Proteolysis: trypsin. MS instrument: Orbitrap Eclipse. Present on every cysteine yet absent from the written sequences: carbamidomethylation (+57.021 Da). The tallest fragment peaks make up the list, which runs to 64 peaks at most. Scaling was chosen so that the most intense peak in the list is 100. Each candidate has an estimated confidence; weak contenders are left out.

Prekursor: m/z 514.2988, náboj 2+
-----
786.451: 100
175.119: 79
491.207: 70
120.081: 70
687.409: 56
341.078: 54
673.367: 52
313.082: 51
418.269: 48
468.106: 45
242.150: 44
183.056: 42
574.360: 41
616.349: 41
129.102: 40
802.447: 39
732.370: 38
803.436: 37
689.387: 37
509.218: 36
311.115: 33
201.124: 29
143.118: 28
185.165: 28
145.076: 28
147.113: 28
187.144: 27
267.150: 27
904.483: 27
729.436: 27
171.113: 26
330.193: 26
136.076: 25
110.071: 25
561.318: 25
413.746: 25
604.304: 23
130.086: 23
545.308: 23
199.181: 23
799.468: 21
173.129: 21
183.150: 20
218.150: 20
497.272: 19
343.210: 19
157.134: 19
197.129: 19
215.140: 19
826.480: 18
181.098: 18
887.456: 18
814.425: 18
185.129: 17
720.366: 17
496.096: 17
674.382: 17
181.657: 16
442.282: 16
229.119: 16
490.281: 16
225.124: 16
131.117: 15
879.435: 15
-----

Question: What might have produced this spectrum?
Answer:
  LQLGVDNLR (0.99)

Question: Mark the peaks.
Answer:
  175.119 y1
  616.349 y5
  673.367 y6
  786.451 y7
  242.150 b2
  225.124 b2-NH3

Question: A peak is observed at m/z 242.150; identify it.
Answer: It is b2 at m/z 242.150: the first 2 residues (LQ), charge 1+.

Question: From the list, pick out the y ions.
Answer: y1, y5, y6 and y7.

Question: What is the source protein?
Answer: Probable DNA polymerase III (Epsilon subunit) DnaQ (dnaQ, O69678), residues 134 to 142.

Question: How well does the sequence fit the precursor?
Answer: From the calculated m/z, 514.2984, an error of +0.8 ppm follows.